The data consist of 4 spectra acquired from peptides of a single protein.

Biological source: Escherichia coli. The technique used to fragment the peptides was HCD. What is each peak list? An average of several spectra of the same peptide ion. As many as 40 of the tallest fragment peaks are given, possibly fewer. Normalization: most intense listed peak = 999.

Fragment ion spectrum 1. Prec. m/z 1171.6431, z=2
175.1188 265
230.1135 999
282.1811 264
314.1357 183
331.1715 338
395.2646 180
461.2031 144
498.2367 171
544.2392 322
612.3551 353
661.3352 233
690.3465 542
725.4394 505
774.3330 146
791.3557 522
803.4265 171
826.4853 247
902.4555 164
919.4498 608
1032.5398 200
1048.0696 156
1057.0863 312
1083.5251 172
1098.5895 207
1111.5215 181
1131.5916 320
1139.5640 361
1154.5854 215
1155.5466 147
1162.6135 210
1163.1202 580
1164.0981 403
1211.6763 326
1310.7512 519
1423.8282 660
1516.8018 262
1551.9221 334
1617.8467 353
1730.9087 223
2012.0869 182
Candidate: KMAPALLTGNTIVIKPSEFTPN
ID confidence: 99%
Ion assignments:
175.1188 265 ?
230.1135 999 y2
282.1811 264 internal PAL
314.1357 183 y3-NH3
331.1715 338 b3
395.2646 180 internal PALL
461.2031 144 y4-NH3
498.2367 171 ?
544.2392 322 ?
612.3551 353 b6
661.3352 233 ?
690.3465 542 ?
725.4394 505 b7
774.3330 146 y7-NH3
791.3557 522 y7
803.4265 171 ?
826.4853 247 b8
902.4555 164 ?
919.4498 608 y8
1032.5398 200 y9
1048.0696 156 b20-H2O++
1057.0863 312 b20++
1083.5251 172 ?
1098.5895 207 b11
1111.5215 181 ?
1131.5916 320 y10
1139.5640 361 ?
1154.5854 215 ?
1155.5466 147 ?
1162.6135 210 prec-H2O++
1163.1202 580 prec-NH3++
1164.0981 403 ?
1211.6763 326 b12
1310.7512 519 b13
1423.8282 660 b14
1516.8018 262 y14
1551.9221 334 b15
1617.8467 353 y15
1730.9087 223 y16
2012.0869 182 b19

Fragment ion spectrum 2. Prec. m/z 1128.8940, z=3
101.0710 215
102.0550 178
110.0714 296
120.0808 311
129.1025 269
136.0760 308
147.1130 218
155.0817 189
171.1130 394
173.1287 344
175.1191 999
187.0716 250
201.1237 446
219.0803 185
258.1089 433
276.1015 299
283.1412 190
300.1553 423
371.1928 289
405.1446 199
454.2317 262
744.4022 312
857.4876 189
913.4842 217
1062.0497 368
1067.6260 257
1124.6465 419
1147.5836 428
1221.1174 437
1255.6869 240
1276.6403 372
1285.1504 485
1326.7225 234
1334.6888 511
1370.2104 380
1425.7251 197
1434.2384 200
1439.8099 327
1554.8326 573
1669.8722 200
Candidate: LGEAM(+15.99)QAVQFGNPAERN(+0.98)DIAMGPLINAAALER
ID confidence: 99%
Ion assignments:
101.0710 215 immonium Q
102.0550 178 immonium E
110.0714 296 ?
120.0808 311 immonium F
129.1025 269 ?
136.0760 308 ?
147.1130 218 ?
155.0817 189 internal GP
171.1130 394 b2
173.1287 344 ?
175.1191 999 y1
187.0716 250 internal GE
201.1237 446 ?
219.0803 185 internal AM(+15.99)
258.1089 433 internal GEA
276.1015 299 internal M(+15.99)Q
283.1412 190 internal NPA
300.1553 423 b3
371.1928 289 b4
405.1446 199 internal GEAM(+15.99)
454.2317 262 b5-CH4SO
744.4022 312 y7
857.4876 189 y8
913.4842 217 y17++
1062.0497 368 y20++
1067.6260 257 y10
1124.6465 419 y11
1147.5836 428 y22++
1221.1174 437 y23++
1255.6869 240 y12
1276.6403 372 y24-NH3++
1285.1504 485 y24++
1326.7225 234 y13
1334.6888 511 y25++
1370.2104 380 y26++
1425.7251 197 y27-NH3++
1434.2384 200 y27++
1439.8099 327 y14
1554.8326 573 y15
1669.8722 200 y16

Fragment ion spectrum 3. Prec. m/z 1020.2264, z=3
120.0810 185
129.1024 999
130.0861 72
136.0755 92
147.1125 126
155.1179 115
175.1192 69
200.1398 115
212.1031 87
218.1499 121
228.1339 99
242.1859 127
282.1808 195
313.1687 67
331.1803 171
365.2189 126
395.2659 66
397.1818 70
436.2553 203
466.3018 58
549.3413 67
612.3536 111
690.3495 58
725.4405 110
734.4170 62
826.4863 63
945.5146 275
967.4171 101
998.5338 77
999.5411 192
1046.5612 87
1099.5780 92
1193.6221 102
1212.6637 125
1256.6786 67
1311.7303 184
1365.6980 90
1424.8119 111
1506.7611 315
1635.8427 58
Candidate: KMAPALLTGN(+0.98)TIVIKPSEFTPNNAIAFAK
ID confidence: 99%
Ion assignments:
120.0810 185 immonium F
129.1024 999 y1-H2O
130.0861 72 y1-NH3
136.0755 92 ?
147.1125 126 y1
155.1179 115 ?
175.1192 69 ?
200.1398 115 y2-H2O
212.1031 87 internal PN
218.1499 121 y2
228.1339 99 ?
242.1859 127 internal IK
282.1808 195 internal PAL
313.1687 67 b3-H2O
331.1803 171 b3
365.2189 126 y3
395.2659 66 internal PALL
397.1818 70 internal PNNA
436.2553 203 y4
466.3018 58 ?
549.3413 67 y5
612.3536 111 b6
690.3495 58 ?
725.4405 110 b7
734.4170 62 y7
826.4863 63 b8
945.5146 275 y9
967.4171 101 ?
998.5338 77 b10
999.5411 192 ?
1046.5612 87 y10
1099.5780 92 b11
1193.6221 102 y11
1212.6637 125 b12
1256.6786 67 ?
1311.7303 184 b13
1365.6980 90 ?
1424.8119 111 b14
1506.7611 315 y14
1635.8427 58 ?

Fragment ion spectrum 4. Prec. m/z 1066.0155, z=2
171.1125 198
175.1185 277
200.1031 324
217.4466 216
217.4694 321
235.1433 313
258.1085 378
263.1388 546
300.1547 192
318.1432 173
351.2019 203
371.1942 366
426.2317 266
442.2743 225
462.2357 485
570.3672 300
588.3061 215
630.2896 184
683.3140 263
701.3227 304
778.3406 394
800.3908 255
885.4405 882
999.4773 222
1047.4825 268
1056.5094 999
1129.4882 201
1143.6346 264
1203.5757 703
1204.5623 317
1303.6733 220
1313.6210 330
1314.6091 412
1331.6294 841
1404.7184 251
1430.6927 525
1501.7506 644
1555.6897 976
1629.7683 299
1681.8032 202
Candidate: LGEAMQAVQFGNPAERNDIA
ID confidence: 99%
Ion assignments:
171.1125 198 b2
175.1185 277 ?
200.1031 324 internal QA
217.4466 216 ?
217.4694 321 ?
235.1433 313 ?
258.1085 378 internal GEA
263.1388 546 ?
300.1547 192 b3
318.1432 173 ?
351.2019 203 ?
371.1942 366 b4
426.2317 266 ?
442.2743 225 ?
462.2357 485 ?
570.3672 300 ?
588.3061 215 y5
630.2896 184 b6
683.3140 263 b7-H2O
701.3227 304 b7
778.3406 394 ?
800.3908 255 b8
885.4405 882 y8
999.4773 222 y9
1047.4825 268 ?
1056.5094 999 y10
1129.4882 201 ?
1143.6346 264 ?
1203.5757 703 y11
1204.5623 317 y11 isotope
1303.6733 220 ?
1313.6210 330 y12-H2O
1314.6091 412 y12-NH3
1331.6294 841 y12
1404.7184 251 ?
1430.6927 525 y13
1501.7506 644 y14
1555.6897 976 ?
1629.7683 299 y15
1681.8032 202 b16-H2O

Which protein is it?
Lactaldehyde dehydrogenase (aldA, P25553).

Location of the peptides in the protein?
KMAPALLTGNTIVIKPSEFTPN (162-183), KMAPALLTGNTIVIKPSEFTPNNAIAFAK (162-190), LGEAMQAVQFGNPAERNDIA (305-324), LGEAMQAVQFGNPAERNDIAMGPLINAAALER (305-336).

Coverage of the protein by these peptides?
13% coverage, from 61 of 479 residues.